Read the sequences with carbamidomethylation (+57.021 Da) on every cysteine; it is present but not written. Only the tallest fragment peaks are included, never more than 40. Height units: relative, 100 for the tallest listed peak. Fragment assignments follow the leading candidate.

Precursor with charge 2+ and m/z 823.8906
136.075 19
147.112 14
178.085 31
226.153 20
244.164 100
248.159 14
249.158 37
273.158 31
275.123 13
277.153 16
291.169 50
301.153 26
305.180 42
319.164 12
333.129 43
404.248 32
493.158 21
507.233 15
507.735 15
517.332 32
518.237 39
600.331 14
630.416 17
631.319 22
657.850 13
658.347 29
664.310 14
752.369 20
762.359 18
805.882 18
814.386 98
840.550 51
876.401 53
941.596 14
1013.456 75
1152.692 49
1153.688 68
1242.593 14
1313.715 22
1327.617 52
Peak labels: 147.112 (y1 +K), 244.164 (y2 +P), 518.237 (y5 +GGC), 631.319 (y6 +L), 762.359 (y7 +M), 876.401 (y8 +N), 1013.456 (y9 +H), 507.233 (y9^2), 1327.617 (y12 +ADK), 664.310 (y12^2), 226.153 (y2-18), 136.075 (imm(Y)), 507.735 (y9^2 13C)
Interpretation: (carb)-YIADKHNMLGGCPK - 85%
Modified residues: carbamylation on the N-terminus
Chemical formula: C70H111N21O21S2
Theoretical neutral mass: 1645.7705 Da
Precursor mass error: -2.3 ppm
Intensity explained: 36%
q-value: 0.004
Taxon: Schistosoma japonicum
Precursor neutral mass: 1645.767 Da
Residues the ladder does not order: Y1-I2, A3-K5, G10-C12

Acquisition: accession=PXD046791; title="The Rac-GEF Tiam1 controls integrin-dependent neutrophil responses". The sample under study is from Mus musculus. Sample details: material: neutrophils; treatment: fMLP; bait GST-Rac1-G15A; extract: GST-Rac1-G15A pull-down, high-pH reversed-phase fractions. Digestion was done with trypsin. Fragmentation: HCD; instrument: Orbitrap Fusion Lumos.